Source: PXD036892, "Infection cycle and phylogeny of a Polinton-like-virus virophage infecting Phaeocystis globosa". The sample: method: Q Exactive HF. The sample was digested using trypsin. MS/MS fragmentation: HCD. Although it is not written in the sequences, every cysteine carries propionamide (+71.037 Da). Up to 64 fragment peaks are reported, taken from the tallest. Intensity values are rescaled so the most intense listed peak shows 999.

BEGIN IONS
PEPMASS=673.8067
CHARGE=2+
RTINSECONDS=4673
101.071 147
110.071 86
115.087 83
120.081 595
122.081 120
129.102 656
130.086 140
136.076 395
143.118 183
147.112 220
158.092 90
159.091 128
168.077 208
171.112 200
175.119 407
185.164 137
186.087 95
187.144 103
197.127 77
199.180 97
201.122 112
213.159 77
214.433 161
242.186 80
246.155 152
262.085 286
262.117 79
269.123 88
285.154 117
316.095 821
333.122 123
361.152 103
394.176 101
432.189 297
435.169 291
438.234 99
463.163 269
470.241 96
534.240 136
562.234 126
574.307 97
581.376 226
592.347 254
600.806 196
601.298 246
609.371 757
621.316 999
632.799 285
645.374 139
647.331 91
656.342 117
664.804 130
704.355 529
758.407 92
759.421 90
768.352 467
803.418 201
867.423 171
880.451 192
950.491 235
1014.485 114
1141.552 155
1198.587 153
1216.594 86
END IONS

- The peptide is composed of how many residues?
  Its length is 11 residues.

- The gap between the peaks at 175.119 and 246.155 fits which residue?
  The gap is 71.036, which matches alanine (A), residue mass 71.037.

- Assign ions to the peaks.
  101.07 -> a1, 120.08 -> Imm-F, 158.09 -> a2, 168.08 -> b2-H2O, 175.12 -> y1, 186.09 -> b2, 246.16 -> y2, 269.12 -> b3-CH4SO, 316.10 -> b3-NH3, 333.12 -> b3, 394.18 -> internal M[+15.9949]FV, 463.16 -> b4-NH3, 562.23 -> b5-NH3, 621.32 -> y5, 664.80 -> prec-H2O++, 704.36 -> y6-CH4SO, 768.35 -> y6, 803.42 -> y7-CH4SO, 867.42 -> y7, 950.49 -> y8-CH4SO, 1014.49 -> y8

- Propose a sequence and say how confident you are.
  QGM[+15.9949]FVM[+15.9949]PFMAR, probability 0.99

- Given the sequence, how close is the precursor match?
  The mass error is +0.5 ppm, as the calculated m/z is 673.8063.

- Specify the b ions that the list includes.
  b2 and b3.